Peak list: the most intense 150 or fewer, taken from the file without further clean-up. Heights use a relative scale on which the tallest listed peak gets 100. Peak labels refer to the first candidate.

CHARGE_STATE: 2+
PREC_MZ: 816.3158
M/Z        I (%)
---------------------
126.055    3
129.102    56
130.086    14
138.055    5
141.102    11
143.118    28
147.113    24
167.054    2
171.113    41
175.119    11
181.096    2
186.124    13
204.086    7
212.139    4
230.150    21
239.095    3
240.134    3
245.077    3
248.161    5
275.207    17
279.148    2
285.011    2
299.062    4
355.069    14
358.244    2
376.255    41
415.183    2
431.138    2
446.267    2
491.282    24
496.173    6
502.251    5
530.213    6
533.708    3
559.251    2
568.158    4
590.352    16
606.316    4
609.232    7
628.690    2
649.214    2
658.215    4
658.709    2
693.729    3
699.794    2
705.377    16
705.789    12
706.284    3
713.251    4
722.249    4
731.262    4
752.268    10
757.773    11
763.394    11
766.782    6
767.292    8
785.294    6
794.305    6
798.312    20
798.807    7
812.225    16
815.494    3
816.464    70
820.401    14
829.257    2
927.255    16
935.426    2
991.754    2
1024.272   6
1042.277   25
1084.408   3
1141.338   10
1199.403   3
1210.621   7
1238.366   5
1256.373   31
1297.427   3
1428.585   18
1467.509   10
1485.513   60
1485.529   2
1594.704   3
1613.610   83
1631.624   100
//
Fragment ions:
* 147.113 = y1 +K
* 275.207 = y2 +K
* 376.255 = y3 +T
* 491.282 = y4 +D
* 590.352 = y5 +V
* 705.377 = y6 +D
* 820.401 = y7 +D
* 935.426 = y8 +D
* 609.232 = y10++ +DE(+37.95)
* 731.262 = y12++ +ED
* 766.782 = y13++ +A
* 171.113 = b2 +VA
* 415.183 = b4 +ED
* 530.213 = b5 +D
* 812.225 = b7 +E(+37.95)D
* 927.255 = b8 +D
* 1042.277 = b9 +D
* 1141.338 = b10 +V
* 1256.373 = b11 +D
* 1485.513 = b13 +TK
* 129.102 = y1-H2O
* 130.086 = y1-NH3
* 358.244 = y3-H2O
* 1084.408 = y9-H2O
* 722.249 = y12-H2O++
* 757.773 = y13-H2O++
* 1024.272 = b9-H2O
* 1238.366 = b11-H2O
* 1467.509 = b13-H2O
* 143.118 = a2
* 1631.624 = precursor
* 212.139 = int(TK-H2O)
* 230.150 = int(TK)
* 245.077 = int(ED)
* 431.138 = int(AEDD)
Call: VAEDDEDDDVDTKK with a calcium ion in place of two protons (+37.947 Da); the site is not settled
Assignment confidence: 0.90
Precursor neutral mass: 1630.617 Da

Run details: Taxon: Mus musculus. Sample details: strain: NOD; material: pancreatic islets. Cleavage enzyme: trypsin. Which instrument? timsTOF. Multiply charged fragments may be listed at their singly charged m/z, since the data were charge-deconvoluted.